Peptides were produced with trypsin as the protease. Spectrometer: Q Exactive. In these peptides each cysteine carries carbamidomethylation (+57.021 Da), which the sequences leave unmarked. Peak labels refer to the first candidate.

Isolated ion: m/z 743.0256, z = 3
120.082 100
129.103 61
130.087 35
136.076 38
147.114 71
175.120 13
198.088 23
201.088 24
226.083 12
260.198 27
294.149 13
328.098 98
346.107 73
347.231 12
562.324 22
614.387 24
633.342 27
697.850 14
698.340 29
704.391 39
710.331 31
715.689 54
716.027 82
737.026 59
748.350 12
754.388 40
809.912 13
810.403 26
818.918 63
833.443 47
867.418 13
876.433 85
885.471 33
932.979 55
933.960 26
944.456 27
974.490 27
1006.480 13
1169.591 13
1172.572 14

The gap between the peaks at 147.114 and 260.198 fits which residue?
Gap 113.084: leucine or isoleucine (L/I), residue mass 113.084.

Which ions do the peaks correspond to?
120.082 = imm(F) | 129.103 = y1-H2O | 130.087 = y1-NH3 | 147.114 = y1 | 198.088 = b2-H2O | 201.088 = internal EA | 260.198 = y2 | 346.107 = b3-NH3 | 347.231 = y3 | 562.324 = y5 | 697.850 = y12++ | 704.391 = y7 | 737.026 = prec-H2O+++ | 754.388 = y13++ | 809.912 = y14-H2O++ | 810.403 = y14-NH3++ | 818.918 = y14++ | 833.443 = y8 | 867.418 = y15-H2O++ | 876.433 = y15++ | 932.979 = y16++ | 974.490 = y17-CH4SO++ | 1006.480 = y17++

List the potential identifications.
QSM[Oxidation]LDEIEREFEAATNSLK (prob. 99%)

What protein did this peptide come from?
TSA1-like protein (NAI2, Q9LSB4), residues 341 to 359 (shared; other genes: 2).

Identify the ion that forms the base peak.
m/z 120.082 corresponds to imm(F), i.e. the immonium ion of phenylalanine.

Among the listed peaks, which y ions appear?
y1, y2, y3, y5, y7, y8, y12, y13, y14, y15, y16 and y17.